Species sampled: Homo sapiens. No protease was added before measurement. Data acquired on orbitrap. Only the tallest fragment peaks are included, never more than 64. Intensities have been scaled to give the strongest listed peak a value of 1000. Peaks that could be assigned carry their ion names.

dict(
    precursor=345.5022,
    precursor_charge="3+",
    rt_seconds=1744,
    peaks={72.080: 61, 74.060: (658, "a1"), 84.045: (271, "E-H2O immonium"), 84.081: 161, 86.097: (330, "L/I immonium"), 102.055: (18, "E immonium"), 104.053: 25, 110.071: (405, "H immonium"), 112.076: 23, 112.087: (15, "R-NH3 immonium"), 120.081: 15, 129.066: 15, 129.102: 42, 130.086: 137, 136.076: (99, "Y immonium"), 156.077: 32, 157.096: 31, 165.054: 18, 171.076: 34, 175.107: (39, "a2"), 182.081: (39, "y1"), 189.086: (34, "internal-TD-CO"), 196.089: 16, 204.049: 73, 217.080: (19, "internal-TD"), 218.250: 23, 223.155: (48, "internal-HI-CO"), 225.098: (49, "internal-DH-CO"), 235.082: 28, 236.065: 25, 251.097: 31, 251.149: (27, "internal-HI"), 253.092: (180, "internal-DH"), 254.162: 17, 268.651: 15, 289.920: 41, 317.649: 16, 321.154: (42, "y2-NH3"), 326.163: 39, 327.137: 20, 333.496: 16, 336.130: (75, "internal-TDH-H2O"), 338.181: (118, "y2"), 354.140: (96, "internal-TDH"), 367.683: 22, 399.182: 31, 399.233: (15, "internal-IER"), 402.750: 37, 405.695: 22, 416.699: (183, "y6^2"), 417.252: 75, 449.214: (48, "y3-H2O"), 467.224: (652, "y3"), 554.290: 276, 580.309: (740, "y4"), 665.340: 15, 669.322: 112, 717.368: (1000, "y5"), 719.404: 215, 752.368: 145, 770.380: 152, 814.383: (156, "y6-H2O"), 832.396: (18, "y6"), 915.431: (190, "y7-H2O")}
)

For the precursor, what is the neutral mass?
In daltons, 1033.485, from (m/z − 1.00728) × 3.

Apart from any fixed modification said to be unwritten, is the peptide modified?
Negative.

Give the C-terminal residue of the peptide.
Tyrosine (Y).

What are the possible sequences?
TTDHIERY
P(correct): 99%
Alternative assignments: none in contention